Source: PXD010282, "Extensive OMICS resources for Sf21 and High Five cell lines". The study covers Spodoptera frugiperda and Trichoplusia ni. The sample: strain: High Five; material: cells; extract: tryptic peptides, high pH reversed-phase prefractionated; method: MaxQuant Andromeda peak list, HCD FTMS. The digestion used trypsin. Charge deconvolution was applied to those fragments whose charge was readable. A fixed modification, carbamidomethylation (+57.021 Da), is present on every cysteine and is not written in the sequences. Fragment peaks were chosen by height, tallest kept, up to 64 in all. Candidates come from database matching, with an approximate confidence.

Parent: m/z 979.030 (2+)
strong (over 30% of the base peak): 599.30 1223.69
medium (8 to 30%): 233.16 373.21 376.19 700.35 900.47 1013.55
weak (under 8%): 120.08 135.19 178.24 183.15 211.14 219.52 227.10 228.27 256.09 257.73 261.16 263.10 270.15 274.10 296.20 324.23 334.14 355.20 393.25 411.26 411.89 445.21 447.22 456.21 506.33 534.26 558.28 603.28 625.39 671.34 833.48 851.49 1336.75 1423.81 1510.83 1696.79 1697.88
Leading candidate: LFDASSLPLISITPEPEK
Assignment confidence: confident
Monoisotopic mass: 1956.0456 Da | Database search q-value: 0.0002 | Protein: Uncharacterized protein LOC113494787 (LOC113494787, A0A7E5VL76) | Position in protein: 637-654 | Neutral mass: 1956.045 Da
Fragment annotation: y3 (373.21), y5 (599.30), y6 (700.35), y8 (900.47), y9 (1013.55), y11 (1223.69), y13 (1423.81), y14 (1510.83), b2 (261.16), b3 (376.19), b4 (447.22), b5 (534.26), y3-H2O (355.20), b6-H2O (603.28), a2 (233.16), internal LP-CO (183.15), internal LP (211.14), internal PE (227.10), internal DAS-H2O (256.09), internal FD (263.10), internal DAS (274.10), internal LPL (324.23), internal FDA (334.14), internal SLPL (411.26), internal PLISIT (625.39), immonium F (120.08)